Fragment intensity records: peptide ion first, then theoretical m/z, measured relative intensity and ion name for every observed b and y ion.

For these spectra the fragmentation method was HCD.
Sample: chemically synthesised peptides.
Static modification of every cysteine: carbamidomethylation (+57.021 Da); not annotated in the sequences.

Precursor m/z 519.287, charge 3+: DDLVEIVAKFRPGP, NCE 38
```
1113.641: 15 "y(10)"
984.599: 24 "y(9)"
871.515: 74 "y(8)"
772.446: 100 "y(7)"
701.409: 43 "y(6)"
663.401: 7 "y(12) 2+"
606.859: 33 "y(11) 2+"
573.314: 56 "y(5)"
557.324: 34 "y(10) 2+"
492.803: 27 "y(9) 2+"
436.261: 31 "y(8) 2+"
426.246: 9 "y(4)"
386.727: 15 "y(7) 2+"
351.208: 9 "y(6) 2+"
344.145: 16 "b(3)"
270.145: 15 "y(3)"
231.061: 44 "b(2)"
173.092: 4 "y(2)"
116.071: 12 "y(1)"
```

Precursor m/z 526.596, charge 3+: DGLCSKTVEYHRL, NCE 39
```
1132.611: 8 "y(9)"
1045.579: 9 "y(8)"
917.484: 90 "y(7)"
816.436: 55 "y(6)"
762.345: 16 "b(7)"
717.368: 100 "y(5)"
646.824: 51 "y(10) 2+"
588.325: 93 "y(4)"
566.809: 21 "y(9) 2+"
523.293: 14 "y(8) 2+"
425.262: 65 "y(3)"
359.188: 6 "y(5) 2+"
294.666: 16 "y(4) 2+"
288.203: 30 "y(2)"
286.140: 15 "b(3)"
213.135: 16 "y(3) 2+"
173.056: 15 "b(2)"
132.102: 64 "y(1)"
```

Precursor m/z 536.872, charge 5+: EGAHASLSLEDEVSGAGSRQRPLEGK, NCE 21
```
866.437: 5 "b(9)"
753.353: 15 "b(8)"
721.397: 4 "y(14) 2+"
672.343: 18 "y(19) 3+"
671.863: 15 "y(13) 2+"
666.321: 6 "b(7)"
661.312: 3 "b(20) 3+"
643.333: 18 "y(18) 3+"
628.347: 5 "y(12) 2+"
620.278: 2 "b(12) 2+"
605.638: 72 "y(17) 3+"
562.624: 100 "y(16) 3+"
555.757: 4 "b(11) 2+"
524.281: 27 "y(15) 3+"
498.243: 10 "b(10) 2+"
481.267: 32 "y(14) 3+"
448.244: 35 "y(13) 3+"
433.722: 4 "b(9) 2+"
419.234: 7 "y(12) 3+"
377.180: 3 "b(8) 2+"
333.664: 2 "b(7) 2+"
204.134: 6 "y(2)"
```